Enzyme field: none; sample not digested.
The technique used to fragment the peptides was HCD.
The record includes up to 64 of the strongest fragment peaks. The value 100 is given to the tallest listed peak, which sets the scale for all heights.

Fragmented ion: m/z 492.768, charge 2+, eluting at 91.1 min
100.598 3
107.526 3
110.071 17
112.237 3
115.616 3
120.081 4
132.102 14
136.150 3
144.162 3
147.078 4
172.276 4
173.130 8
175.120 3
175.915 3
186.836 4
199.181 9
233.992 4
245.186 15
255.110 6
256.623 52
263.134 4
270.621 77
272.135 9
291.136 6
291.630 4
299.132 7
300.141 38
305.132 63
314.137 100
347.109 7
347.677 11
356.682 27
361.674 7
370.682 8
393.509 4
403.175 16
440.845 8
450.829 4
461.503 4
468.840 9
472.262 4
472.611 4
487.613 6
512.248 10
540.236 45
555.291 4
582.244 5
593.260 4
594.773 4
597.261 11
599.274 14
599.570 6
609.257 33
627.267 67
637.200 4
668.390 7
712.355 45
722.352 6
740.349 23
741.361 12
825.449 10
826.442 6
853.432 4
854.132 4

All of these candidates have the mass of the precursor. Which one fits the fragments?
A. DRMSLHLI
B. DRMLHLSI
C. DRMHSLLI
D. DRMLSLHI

Answer C: DRMHSLLI. Match counts for b and y ions: 7 for A, 4 for B, 11 for C and 4 for D.

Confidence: very high, 98%
Peak labels: b5++ 314.137 | b4++ 270.621 | b5 627.267 | b5-H2O++ 305.132 | a6 712.355 | b4 540.236 | b5-H2O 609.257 | b6 740.349 | imm H 110.071 | b3 403.175 | y2 245.186 | y1 132.102 | a5 599.274 | b2 272.135 | b6++ 370.682 | b6-H2O++ 361.674 | b2-NH3 255.110 | b7 853.432